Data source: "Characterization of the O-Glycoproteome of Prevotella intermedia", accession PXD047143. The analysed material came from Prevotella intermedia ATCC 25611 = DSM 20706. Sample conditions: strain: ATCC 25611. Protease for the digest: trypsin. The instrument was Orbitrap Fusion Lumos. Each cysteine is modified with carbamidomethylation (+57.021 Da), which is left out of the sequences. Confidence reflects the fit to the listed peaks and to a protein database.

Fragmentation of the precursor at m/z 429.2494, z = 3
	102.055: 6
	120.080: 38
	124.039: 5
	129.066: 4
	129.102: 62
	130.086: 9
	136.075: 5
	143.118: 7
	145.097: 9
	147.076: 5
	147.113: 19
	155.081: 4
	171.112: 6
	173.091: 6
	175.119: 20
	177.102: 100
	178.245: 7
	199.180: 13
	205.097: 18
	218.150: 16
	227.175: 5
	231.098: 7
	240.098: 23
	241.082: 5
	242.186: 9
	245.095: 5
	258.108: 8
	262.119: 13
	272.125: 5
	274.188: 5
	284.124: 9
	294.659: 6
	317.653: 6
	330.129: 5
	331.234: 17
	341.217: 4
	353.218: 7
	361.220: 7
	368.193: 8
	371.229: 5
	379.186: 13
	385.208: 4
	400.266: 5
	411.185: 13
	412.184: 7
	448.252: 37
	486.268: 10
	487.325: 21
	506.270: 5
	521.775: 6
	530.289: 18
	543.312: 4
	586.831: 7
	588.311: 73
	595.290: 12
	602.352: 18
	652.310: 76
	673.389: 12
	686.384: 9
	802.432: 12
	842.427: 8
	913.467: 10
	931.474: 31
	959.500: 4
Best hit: ILKEEADGVLAK
Chance of being right: 99%
Lower-ranked matches: nothing close
Formula: C57H100N14O19
Precursor error: -2.0 ppm
Matched intensity: 33%
Bond coverage: 10 of 11
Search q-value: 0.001
Order not fixed by the main ion series: G8-V9
Fragment annotation: 129.10 (y1-H2O), 931.47 (y9), 487.33 (y5), 147.11 (y1), 602.35 (y6), 530.29 (y10++), 331.23 (y3), 218.15 (y2), 199.18 (a2), 673.39 (y7), 802.43 (y8), 913.47 (y9-H2O), 130.09 (y1-NH3), 353.22 (int. LKE-H2O), 586.83 (y11++), 102.06 (immonium E), 521.78 (y10-NH3++), 272.13 (int. DGV), 371.23 (int. LKE), 227.18 (b2), 330.13 (int. EEA), 385.21 (int. DGVL), 341.22 (int. GVLA)
Likely co-fragmented peptide: GFGM(ox)SSVR, charge 2, m/z 428.70; its peaks: 175.12 (y1), 205.10 (b2), 262.12 (b3), 274.19 (y2), 361.22 (y3), 448.25 (y4), 595.29 (y5), 652.31 (y6)